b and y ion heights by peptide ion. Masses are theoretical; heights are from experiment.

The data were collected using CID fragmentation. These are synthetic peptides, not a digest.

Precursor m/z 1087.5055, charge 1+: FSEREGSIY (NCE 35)
• 364.150 → 2 "b3"
• 520.251 → 23 "b4"
• 568.261 → 3 "y5"
• 649.294 → 22 "b5"
• 706.315 → 11 "b6"
• 724.362 → 100 "y6"
• 793.348 → 22 "b7"
• 853.405 → 12 "y7"
• 906.432 → 69 "b8"
• 940.437 → 3 "y8"

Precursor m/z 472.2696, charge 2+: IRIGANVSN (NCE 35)
• 133.061 → 2 "y1"
• 220.093 → 53 "y2"
• 220.653 → 3 "b4²⁺"
• 270.192 → 20 "b2"
• 313.193 → 2 "b6²⁺"
• 319.161 → 7 "y3"
• 362.727 → 18 "b7²⁺"
• 383.277 → 9 "b3"
• 406.243 → 31 "b8²⁺"
• 415.728 → 4 "y8²⁺"
• 433.204 → 10 "y4"
• 440.298 → 17 "b4"
• 504.241 → 4 "y5"
• 511.335 → 13 "b5"
• 561.263 → 5 "y6"
• 625.378 → 16 "b6"
• 674.347 → 26 "y7"
• 724.446 → 100 "b7"
• 811.478 → 85 "b8"
• 830.448 → 1 "y8"

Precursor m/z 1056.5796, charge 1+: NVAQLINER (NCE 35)
• 304.162 → 3 "y2"
• 413.214 → 24 "b4"
• 418.204 → 16 "y3"
• 526.298 → 100 "b5"
• 531.289 → 20 "y4"
• 639.382 → 50 "b6"
• 644.373 → 33 "y5"
• 753.425 → 10 "b7"
• 772.431 → 20 "y6"
• 843.468 → 26 "y7"
• 882.468 → 54 "b8"
• 942.537 → 21 "y8"

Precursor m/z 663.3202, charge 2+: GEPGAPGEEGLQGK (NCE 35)
• 412.183 → 9 "b5"
• 570.288 → 100 "y12²⁺"
• 914.458 → 21 "y9"
• 1139.569 → 1 "y12"

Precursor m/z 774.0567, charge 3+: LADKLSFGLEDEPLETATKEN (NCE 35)
• 262.103 → 6 "y2"
• 300.155 → 1 "b3"
• 390.198 → 14 "y3"
• 396.690 → 3 "y7²⁺"
• 416.732 → 2 "b8²⁺"
• 428.250 → 5 "b4"
• 453.232 → 2 "y8²⁺"
• 473.274 → 4 "b9²⁺"
• 491.246 → 22 "y4"
• 501.759 → 46 "y9²⁺"
• 537.795 → 4 "b10²⁺"
• 541.334 → 8 "b5"
• 562.283 → 22 "y5"
• 566.280 → 4 "y10²⁺"
• 595.309 → 15 "b11²⁺"
• 623.794 → 5 "y11²⁺"
• 628.366 → 14 "b6"
• 659.830 → 38 "b12²⁺"
• 663.331 → 46 "y6"
• 688.315 → 16 "y12²⁺"
• 708.356 → 15 "b13²⁺"
• 744.857 → 9 "y13²⁺"
• 764.898 → 41 "b14²⁺"
• 792.373 → 20 "y7"
• 829.420 → 23 "b15²⁺"
• 832.456 → 13 "b8"
• 846.902 → 10 "y15²⁺"
• 879.943 → 18 "b16²⁺"
• 890.418 → 9 "y16²⁺"
• 905.457 → 7 "y8"
• 915.462 → 20 "b17²⁺"
• 945.540 → 20 "b9"
• 946.960 → 12 "y17²⁺"
• 965.986 → 29 "b18²⁺"
• 1002.510 → 36 "y9"
• 1011.007 → 2 "y18²⁺"
• 1030.033 → 50 "b19²⁺"
• 1074.583 → 10 "b10"
• 1094.555 → 100 "b20²⁺"
• 1104.039 → 5 "y20²⁺"
• 1131.553 → 5 "y10"
• 1189.610 → 6 "b11"
• 1246.580 → 4 "y11"
• 1318.652 → 24 "b12"
• 1375.622 → 3 "y12"
• 1528.789 → 2 "b14"

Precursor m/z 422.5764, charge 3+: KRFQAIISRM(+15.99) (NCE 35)
• 166.053 → 9 "y1"
• 216.640 → 3 "b3²⁺"
• 261.639 → 11 "y4²⁺"
• 280.669 → 3 "b4²⁺"
• 285.203 → 3 "b2"
• 316.187 → 9 "b5²⁺"
• 318.181 → 3 "y5²⁺"
• 322.154 → 10 "y2"
• 372.729 → 47 "b6²⁺"
• 409.186 → 48 "y3"
• 432.272 → 1 "b3"
• 491.263 → 1 "y8²⁺"
• 522.270 → 100 "y4"
• 550.838 → 8 "b9²⁺"
• 560.330 → 9 "b4"
• 569.313 → 9 "y9²⁺"
• 631.367 → 6 "b5"
• 635.354 → 12 "y5"
• 706.392 → 4 "y6"
• 744.452 → 7 "b6"

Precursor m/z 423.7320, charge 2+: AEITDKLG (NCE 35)
• 189.123 → 4 "y2"
• 201.087 → 51 "b2"
• 314.171 → 21 "b3"
• 317.218 → 1 "y3"
• 323.692 → 15 "y6²⁺"
• 329.674 → 8 "b6²⁺"
• 386.216 → 28 "b7²⁺"
• 388.213 → 3 "y7²⁺"
• 415.219 → 17 "b4"
• 432.245 → 11 "y4"
• 530.246 → 2 "b5"
• 533.293 → 61 "y5"
• 646.377 → 100 "y6"
• 658.341 → 10 "b6"
• 771.425 → 7 "b7"

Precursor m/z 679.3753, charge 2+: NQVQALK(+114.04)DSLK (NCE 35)
• 243.109 → 37 "b2"
• 260.197 → 5 "y2"
• 342.177 → 47 "b3"
• 347.229 → 16 "y3"
• 409.243 → 3 "y6²⁺"
• 444.761 → 4 "y7²⁺"
• 448.751 → 2 "b7²⁺"
• 462.256 → 43 "y4"
• 470.236 → 14 "b4"
• 506.265 → 6 "b8²⁺"
• 508.790 → 4 "y8²⁺"
• 541.273 → 23 "b5"
• 549.781 → 8 "b9²⁺"
• 558.325 → 18 "y9²⁺"
• 606.323 → 10 "b10²⁺"
• 622.354 → 100 "y10²⁺"
• 654.357 → 33 "b6"
• 704.394 → 63 "y5"
• 817.478 → 44 "y6"
• 888.515 → 72 "y7"
• 896.495 → 22 "b7"
• 1011.522 → 18 "b8"
• 1016.573 → 84 "y8"
• 1098.554 → 7 "b9"
• 1115.642 → 74 "y9"
• 1211.638 → 15 "b10"

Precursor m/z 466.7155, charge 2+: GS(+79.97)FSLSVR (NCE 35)
• 175.119 → 13 "y1"
• 225.027 → 8 "b2"
• 274.187 → 40 "y2"
• 281.171 → 1 "y5²⁺"
• 354.706 → 7 "y6²⁺"
• 361.219 → 100 "y3"
• 372.096 → 4 "b3"
• 438.205 → 9 "y7²⁺"
• 459.128 → 4 "b4"
• 474.303 → 70 "y4"
• 561.336 → 47 "y5"
• 572.212 → 11 "b5"
• 659.244 → 4 "b6"
• 708.404 → 18 "y6"
• 758.312 → 5 "b7"